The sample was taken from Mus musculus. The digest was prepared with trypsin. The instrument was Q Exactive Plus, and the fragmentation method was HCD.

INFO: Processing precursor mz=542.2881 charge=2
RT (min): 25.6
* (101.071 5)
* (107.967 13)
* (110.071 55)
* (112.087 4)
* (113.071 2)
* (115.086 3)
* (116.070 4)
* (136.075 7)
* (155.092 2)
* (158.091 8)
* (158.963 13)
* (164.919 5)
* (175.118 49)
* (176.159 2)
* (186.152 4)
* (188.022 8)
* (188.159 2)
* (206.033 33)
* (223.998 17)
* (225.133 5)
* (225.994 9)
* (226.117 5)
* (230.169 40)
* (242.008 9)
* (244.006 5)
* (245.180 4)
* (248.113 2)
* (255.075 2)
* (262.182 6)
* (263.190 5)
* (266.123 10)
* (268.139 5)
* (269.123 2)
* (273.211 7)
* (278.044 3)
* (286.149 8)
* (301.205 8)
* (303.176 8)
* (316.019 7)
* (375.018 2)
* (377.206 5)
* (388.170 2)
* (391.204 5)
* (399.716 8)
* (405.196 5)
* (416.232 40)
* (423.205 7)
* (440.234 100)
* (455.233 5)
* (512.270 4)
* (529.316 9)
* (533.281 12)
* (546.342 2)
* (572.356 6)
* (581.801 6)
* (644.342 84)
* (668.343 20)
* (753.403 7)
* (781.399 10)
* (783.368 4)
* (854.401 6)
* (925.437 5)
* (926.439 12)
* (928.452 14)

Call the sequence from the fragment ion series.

Given a precursor m/z of 542.2881 and a charge of 2+, the neutral mass equals 1082.562 Da.

We read the y series from the C-terminus, starting from water plus a proton (19.018):
y1 175.118: +156.100 = R
y2 303.176: +128.058 = Q
y3 440.234: +137.058 = H
y5 668.343: +228.109 = a gap that could be D + L/I, or E + V, or M + P
y6 783.368: +115.025 = D
Difference between MH+ and the last y ion: 300.20 = A with the terminal +229.16

The b-ion series, read from the N-terminus, with a start of 1.007 (one proton):
b1 301.205: +300.198 = A with the terminal +229.16
b2 416.232: +115.027 = D
b3 529.316: +113.084 = L/I
b4 644.342: +115.026 = D
b5 781.399: +137.057 = H
Delta mass, final b ion to full peptide (MH+ minus water): 284.16 = a gap that could be Q + R

The matching peptide is [TMT6plex]-ADLDHQR; 1082.567 Da is its calculated mass. Telling L from I takes more than these masses.

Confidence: 0.99
What each peak is:
Imm-Q: 101.071
Imm-H: 110.071
Imm-R-NH3: 112.087
y1-NH3: 158.091
y1: 175.118
tag ion: 230.169
int. HQ: 266.123
a1: 273.211
y2-NH3: 286.149
b1: 301.205
y2: 303.176
b5++: 391.204
b2: 416.232
y3-NH3: 423.205
y3: 440.234
b6++: 455.233
b3: 529.316
parent-H2O++: 533.281
b4: 644.342
y5: 668.343
a5: 753.403
b5: 781.399
y6: 783.368